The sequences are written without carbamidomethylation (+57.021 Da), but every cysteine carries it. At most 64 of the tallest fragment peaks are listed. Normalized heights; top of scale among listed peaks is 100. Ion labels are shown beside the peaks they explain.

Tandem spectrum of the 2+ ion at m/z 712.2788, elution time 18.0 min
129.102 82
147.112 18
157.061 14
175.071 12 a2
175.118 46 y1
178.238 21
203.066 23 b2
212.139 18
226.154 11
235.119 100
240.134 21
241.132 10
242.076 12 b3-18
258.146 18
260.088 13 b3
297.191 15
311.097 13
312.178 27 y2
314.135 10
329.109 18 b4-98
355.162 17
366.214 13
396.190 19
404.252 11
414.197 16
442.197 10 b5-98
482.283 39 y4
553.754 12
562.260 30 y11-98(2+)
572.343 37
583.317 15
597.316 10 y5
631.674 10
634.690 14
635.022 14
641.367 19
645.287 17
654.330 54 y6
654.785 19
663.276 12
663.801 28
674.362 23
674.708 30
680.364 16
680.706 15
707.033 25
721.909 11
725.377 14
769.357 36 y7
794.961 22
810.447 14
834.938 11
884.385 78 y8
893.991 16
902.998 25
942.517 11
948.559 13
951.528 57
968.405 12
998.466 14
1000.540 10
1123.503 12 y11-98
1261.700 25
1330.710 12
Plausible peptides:
#1 SDGS(ph)LDDGDGIHR (99%)
Modified residues: phosphorylation on S4
Chemical formula: C52H83N18O27P
Theoretical neutral mass: 1422.5413 Da
Share of listed intensity explained: 30%
Backbone bonds with an ion: 9 of 12
Neutral mass: 1422.543 Da
Order taken from the database: S1-D2, S4-L5, G10-I11

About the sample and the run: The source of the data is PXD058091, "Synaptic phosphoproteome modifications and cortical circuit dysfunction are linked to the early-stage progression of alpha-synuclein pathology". organism=Mus musculus. Experimental condition: strain: C57; material: sensorimotor cortex homogenate; treatment: alpha-synuclein preformed fibrils; time: 3 months post-injection; extract: phosphopeptide enrichment (PolyMAC). Cleavage enzyme: trypsin. Data were collected with HCD fragmentation on Orbitrap Fusion Lumos.